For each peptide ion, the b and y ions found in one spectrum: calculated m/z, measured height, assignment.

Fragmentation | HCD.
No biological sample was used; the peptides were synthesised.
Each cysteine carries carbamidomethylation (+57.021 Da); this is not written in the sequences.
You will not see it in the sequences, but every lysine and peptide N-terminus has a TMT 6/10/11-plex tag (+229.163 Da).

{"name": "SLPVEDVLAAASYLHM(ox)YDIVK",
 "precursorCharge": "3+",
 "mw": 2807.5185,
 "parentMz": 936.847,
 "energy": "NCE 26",
 "MZ": [376.276,430.286,475.344,575.810,588.428,632.352,703.455,866.518,898.493,969.545,972.011,1013.554,1111.056,1150.613,1167.598,1217.132,1263.697],
 "I": [100,60,33,93,73,33,33,60,100,27,73,60,33,47,33,53,20],
 "label": ["y1","b2","y2","y7²⁺","y3","y8²⁺","y4","y5","b15²⁺","b7","b16²⁺","y6","b18²⁺","y7","b19²⁺","b20²⁺","y8"]}

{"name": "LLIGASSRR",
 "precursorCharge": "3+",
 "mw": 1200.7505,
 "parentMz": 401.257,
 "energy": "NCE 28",
 "MZ": [175.119,209.630,253.146,288.664,317.175,331.220,343.254,373.717,418.252,430.259,456.338,505.284,514.327,569.422,576.321,626.444,633.343,697.481,746.427,784.513],
 "I": [49,4,9,7,14,2,28,10,7,16,100,12,36,17,4,33,14,8,2,2],
 "label": ["y1","y3²⁺","y4²⁺","y5²⁺","y6²⁺","y2","b1","y7²⁺","y3","y8²⁺","b2","y4","b8²⁺","b3","y5","b4","y6","b5","y7","b6"]}

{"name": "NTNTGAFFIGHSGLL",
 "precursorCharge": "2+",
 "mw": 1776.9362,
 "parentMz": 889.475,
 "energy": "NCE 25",
 "MZ": [344.213,389.239,445.261,526.298,559.304,583.320,660.351,695.359,696.404,717.373,738.875,767.386,788.410,823.928,843.472,935.478,990.541,1082.547,1195.631,1252.652,1389.711],
 "I": [2,2,2,13,2,27,3,37,10,2,51,45,9,100,6,15,3,15,24,20,3],
 "label": ["b1","y4","b2","y5","b3","y6","b4","b11²⁺","y7","b5","b12²⁺","b13²⁺","b6","b14²⁺","y8","b7","y9","b8","b9","b10","b11"]}

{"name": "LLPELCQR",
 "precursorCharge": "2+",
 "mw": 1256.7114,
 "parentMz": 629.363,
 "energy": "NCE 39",
 "MZ": [175.119,303.178,343.254,401.697,456.338,463.208,553.391,576.292,682.434,705.335,795.518,802.388,915.472,955.548,1083.607],
 "I": [32,9,100,2,77,5,2,29,40,3,15,52,21,4,4],
 "label": ["y1","y2","b1","y6²⁺","b2","y3","b3","y4","b4","y5","b5","y6","y7","b6","b7"]}

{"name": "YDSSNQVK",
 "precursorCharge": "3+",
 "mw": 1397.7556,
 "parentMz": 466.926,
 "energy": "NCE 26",
 "MZ": [359.226,376.276,475.344,508.260,595.292,603.403,682.325,796.367],
 "I": [2,100,51,23,15,12,15,8],
 "label": ["y4²⁺","y1","y2","b2","b3","y3","b4","b5"]}

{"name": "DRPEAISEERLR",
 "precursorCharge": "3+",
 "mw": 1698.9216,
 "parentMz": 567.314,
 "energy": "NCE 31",
 "MZ": [175.119,222.656,251.153,287.177,288.203,345.197,364.200,395.214,399.719,444.304,456.261,487.275,499.777,501.298,564.298,573.347,600.323,628.820,678.373,706.870,727.394,763.412,789.421,973.543,1127.589],
 "I": [73,34,26,70,24,47,51,7,14,17,21,38,12,20,100,32,46,33,59,29,20,46,8,7,18],
 "label": ["y1","y3²⁺","b2²⁺","y4²⁺","y2","b1","b4²⁺","y6²⁺","b5²⁺","y3","b6²⁺","y8²⁺","b7²⁺","b2","b8²⁺","y4","y10²⁺","b9²⁺","y11²⁺","b10²⁺","b4","b11²⁺","y6","y8","b8"]}

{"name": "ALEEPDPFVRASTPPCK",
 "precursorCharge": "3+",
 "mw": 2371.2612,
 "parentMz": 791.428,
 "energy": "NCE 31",
 "MZ": [301.207,365.710,376.276,414.291,543.334,633.359,672.377,692.377,730.412,744.913,769.429,821.936,850.953,884.456,915.474,918.492,979.996,989.529,1036.538,1128.578],
 "I": [3,2,2,2,4,1,8,1,6,100,1,1,5,50,2,1,2,2,2,1],
 "label": ["b1","y4²⁺","y1","b2","b3","y3","b4","b10²⁺","y4","y11²⁺","b5","b13²⁺","y13²⁺","b6","y14²⁺","y6","y15²⁺","y7","y16²⁺","b8"]}

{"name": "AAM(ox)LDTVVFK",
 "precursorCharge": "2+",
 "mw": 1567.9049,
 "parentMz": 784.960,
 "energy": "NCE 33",
 "MZ": [301.207,372.244,376.276,519.280,523.344,622.413,632.364,721.481,747.391,822.529,848.439,937.556,947.507,1046.575,1050.640,1193.644,1197.675,1268.712],
 "I": [77,65,93,29,100,80,15,33,50,98,17,40,24,28,29,8,5,6],
 "label": ["b1","b2","y1","b3","y2","y3","b4","y4","b5","y5","b6","y6","b7","b8","y7","b9","y8","y9"]}

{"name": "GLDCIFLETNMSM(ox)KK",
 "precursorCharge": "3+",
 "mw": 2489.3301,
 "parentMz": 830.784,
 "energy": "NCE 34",
 "MZ": [287.192,367.270,376.276,400.276,440.788,484.304,515.303,549.824,606.846,657.370,675.333,721.891,733.534,778.433,788.417,851.967,908.509,935.486,967.601,988.525,1046.038,1048.570,1058.038,1098.642,1177.612,1278.660,1392.703],
 "I": [19,14,55,17,6,7,100,7,7,18,36,9,11,9,54,5,6,45,7,15,3,20,4,3,18,3,4],
 "label": ["b1","y2²⁺","y1","b2","y3²⁺","y4²⁺","b3","y5²⁺","y6²⁺","y7²⁺","b4","y8²⁺","y2","y9²⁺","b5","y10²⁺","y11²⁺","b6","y4","y12²⁺","y13²⁺","b7","b14²⁺","y5","b8","b9","b10"]}

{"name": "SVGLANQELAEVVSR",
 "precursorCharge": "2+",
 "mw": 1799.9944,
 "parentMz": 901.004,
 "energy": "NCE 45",
 "MZ": [175.119,262.151,317.202,361.219,416.271,460.288,473.292,586.376,589.330,657.413,660.367,771.456,773.452,899.515,902.494,1028.557,1030.553,1141.641,1144.596,1212.679,1215.633,1341.721,1385.738],
 "I": [66,20,100,15,39,35,94,86,8,58,13,36,22,15,11,26,4,4,5,3,7,2,4],
 "label": ["y1","y2","b1","y3","b2","y4","b3","b4","y5","b5","y6","b6","y7","b7","y8","b8","y9","b9","y10","b10","y11","b11","y13"]}

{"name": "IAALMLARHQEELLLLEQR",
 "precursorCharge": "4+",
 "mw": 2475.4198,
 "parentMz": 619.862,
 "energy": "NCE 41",
 "MZ": [175.119,303.178,343.254,414.291,432.220,445.602,485.328,488.617,531.631,535.341,545.304,569.326,598.413,603.871,658.388,667.900,729.453,732.421,771.472,782.434,796.943,817.952,842.537,853.485,874.494,884.556,910.027,913.574,940.015,1013.599,1069.675,1142.642,1270.700,1407.759],
 "I": [19,41,15,25,23,9,67,20,20,27,65,3,66,35,78,18,30,30,40,3,100,8,7,25,9,14,6,5,8,8,3,4,2,3],
 "label": ["y1","y2","b1","b2","y3","b10³⁺","b3","b11³⁺","b12³⁺","b8²⁺","y4","b13³⁺","b4","b9²⁺","y5","b10²⁺","b5","b11²⁺","y6","y12²⁺","b12²⁺","y13²⁺","b6","b13²⁺","y14²⁺","y7","b14²⁺","b7","y15²⁺","y8","b8","y9","y10","y11"]}